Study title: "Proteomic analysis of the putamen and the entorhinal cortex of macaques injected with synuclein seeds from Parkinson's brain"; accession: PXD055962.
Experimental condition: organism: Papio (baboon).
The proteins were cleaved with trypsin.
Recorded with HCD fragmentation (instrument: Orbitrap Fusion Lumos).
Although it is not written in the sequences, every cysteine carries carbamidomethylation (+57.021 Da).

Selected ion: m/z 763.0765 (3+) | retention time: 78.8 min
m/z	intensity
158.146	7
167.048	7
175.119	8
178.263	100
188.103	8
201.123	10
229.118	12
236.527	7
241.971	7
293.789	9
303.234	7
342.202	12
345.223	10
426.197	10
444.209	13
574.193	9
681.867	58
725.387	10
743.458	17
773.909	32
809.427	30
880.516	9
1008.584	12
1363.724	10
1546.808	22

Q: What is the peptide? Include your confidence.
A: NTLDLIAPSPADAQHWVLGLR, 0.99

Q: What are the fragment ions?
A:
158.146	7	?
167.048	7	?
175.119	8	y1
178.263	100	?
188.103	8	a2
201.123	10	internal LD-CO
229.118	12	internal LD
236.527	7	?
241.971	7	?
293.789	9	?
303.234	7	?
342.202	12	internal LDL
345.223	10	y3
426.197	10	b4-H2O
444.209	13	b4
574.193	9	?
681.867	58	y12^2
725.387	10	y13^2
743.458	17	y6
773.909	32	y14^2
809.427	30	y15^2
880.516	9	y7
1008.584	12	y8
1363.724	10	?
1546.808	22	y14

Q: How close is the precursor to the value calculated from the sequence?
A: -1.9 ppm, based on a calculated m/z of 763.0780.

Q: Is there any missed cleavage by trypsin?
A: No missed sites.

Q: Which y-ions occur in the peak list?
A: y1, y3, y6, y7, y8, y12, y13, y14 and y15.

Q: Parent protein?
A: Phosphoinositide phospholipase C (PLCD1, A0A8I5NU14, Papio anubis), residues 127 to 147.